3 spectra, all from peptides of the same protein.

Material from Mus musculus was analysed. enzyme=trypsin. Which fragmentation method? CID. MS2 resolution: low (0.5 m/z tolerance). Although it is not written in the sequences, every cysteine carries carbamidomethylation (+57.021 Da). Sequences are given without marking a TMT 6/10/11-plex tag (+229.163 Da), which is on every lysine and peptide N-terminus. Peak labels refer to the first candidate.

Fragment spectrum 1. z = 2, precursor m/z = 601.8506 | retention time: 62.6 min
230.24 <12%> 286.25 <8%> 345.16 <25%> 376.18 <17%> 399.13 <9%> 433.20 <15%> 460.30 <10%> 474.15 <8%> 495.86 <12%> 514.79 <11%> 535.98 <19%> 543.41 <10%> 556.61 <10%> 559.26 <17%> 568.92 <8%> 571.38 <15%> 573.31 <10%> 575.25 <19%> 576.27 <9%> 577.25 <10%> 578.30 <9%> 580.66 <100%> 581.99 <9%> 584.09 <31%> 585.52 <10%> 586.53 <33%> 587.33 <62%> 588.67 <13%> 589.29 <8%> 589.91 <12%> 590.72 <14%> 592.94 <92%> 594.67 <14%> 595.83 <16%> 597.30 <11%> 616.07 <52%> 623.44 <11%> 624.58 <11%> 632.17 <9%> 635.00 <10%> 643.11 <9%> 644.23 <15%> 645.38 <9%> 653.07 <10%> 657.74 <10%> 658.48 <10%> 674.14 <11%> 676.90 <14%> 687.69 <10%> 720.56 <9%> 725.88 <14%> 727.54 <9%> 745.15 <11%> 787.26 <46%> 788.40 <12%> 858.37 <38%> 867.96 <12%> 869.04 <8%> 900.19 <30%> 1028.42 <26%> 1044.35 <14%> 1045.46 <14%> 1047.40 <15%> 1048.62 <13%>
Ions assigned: 616.07: y5, 745.15: y6, 858.37: y7, 345.16: b1, 587.33: b3, 674.14: b4, 787.26: b5, 900.19: b6, 1028.42: b7, 286.25: y2-NH3, 399.13: y3-NH3, 559.26: a3, 592.94: precursor-H2O^2, 788.40: b5 M+1
Sequence: DLESLIQR
Probability: 99%
Next best: nothing close

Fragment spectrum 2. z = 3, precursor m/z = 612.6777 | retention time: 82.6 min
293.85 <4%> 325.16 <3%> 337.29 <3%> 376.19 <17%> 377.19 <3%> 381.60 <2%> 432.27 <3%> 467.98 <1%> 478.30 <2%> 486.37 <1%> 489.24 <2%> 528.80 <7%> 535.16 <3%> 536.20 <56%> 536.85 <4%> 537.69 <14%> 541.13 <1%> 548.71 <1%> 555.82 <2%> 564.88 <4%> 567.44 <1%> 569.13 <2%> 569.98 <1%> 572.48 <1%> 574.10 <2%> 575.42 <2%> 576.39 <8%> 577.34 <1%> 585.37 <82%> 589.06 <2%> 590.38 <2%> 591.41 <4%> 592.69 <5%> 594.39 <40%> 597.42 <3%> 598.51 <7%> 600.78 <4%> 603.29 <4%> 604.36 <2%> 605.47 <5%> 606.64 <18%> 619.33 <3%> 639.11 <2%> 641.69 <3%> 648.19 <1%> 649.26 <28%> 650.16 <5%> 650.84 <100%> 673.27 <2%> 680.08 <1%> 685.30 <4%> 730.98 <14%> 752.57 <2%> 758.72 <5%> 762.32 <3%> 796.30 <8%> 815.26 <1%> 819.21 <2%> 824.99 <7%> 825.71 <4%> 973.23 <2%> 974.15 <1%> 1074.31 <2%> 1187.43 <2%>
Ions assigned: 376.19: y1, 536.20: y2, 649.26: y3, 325.16: y3^2, 762.32: y4, 432.27: y5^2, 537.69: b8^2, 594.39: b9^2, 650.84: b10^2, 730.98: b11^2, 478.30: b7-H2O^2, 528.80: b8-H2O^2, 585.37: b9-H2O^2, 606.64: precursor-H2O^3, 377.19: y1 M+1, 650.16: y3 M+1
Sequence: EVEDLSATLLCK
Probability: 99%
Next best: nothing close

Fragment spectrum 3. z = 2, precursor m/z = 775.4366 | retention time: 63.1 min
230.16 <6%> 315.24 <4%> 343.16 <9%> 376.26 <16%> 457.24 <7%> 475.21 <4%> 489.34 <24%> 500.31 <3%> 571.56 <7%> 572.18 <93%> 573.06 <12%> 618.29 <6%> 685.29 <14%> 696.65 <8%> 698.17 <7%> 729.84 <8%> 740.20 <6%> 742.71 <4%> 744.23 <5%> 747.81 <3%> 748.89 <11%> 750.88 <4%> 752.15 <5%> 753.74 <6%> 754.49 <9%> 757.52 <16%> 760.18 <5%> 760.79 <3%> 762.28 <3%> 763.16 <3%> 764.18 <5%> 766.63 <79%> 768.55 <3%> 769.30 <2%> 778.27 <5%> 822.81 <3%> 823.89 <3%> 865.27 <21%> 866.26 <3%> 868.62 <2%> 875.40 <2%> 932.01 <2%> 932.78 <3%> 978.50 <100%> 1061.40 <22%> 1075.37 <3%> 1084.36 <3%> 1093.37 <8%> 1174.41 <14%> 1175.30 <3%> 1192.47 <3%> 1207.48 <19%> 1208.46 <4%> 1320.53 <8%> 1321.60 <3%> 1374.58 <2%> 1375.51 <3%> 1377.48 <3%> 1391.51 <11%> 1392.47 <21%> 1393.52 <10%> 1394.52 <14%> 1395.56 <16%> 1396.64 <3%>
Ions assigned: 376.26: y1, 489.34: y2, 618.29: y3, 778.27: y4, 865.27: y5, 978.50: y6, 1093.37: y7, 1207.48: y8, 343.16: b1, 457.24: b2, 572.18: b3, 685.29: b4, 1061.40: b7, 1174.41: b8, 760.18: y4-H2O, 1075.37: y7-H2O, 754.49: b5-H2O, 315.24: a1, 766.63: precursor-H2O^2, 573.06: b3 M+1, 866.26: y5 M+1, 1175.30: b8 M+1, 1208.46: y8 M+1
Sequence: LNDLSCELK
Probability: 99%
Next best: nothing close

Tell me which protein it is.
Myomegalin (Pde4dip, Q80YT7).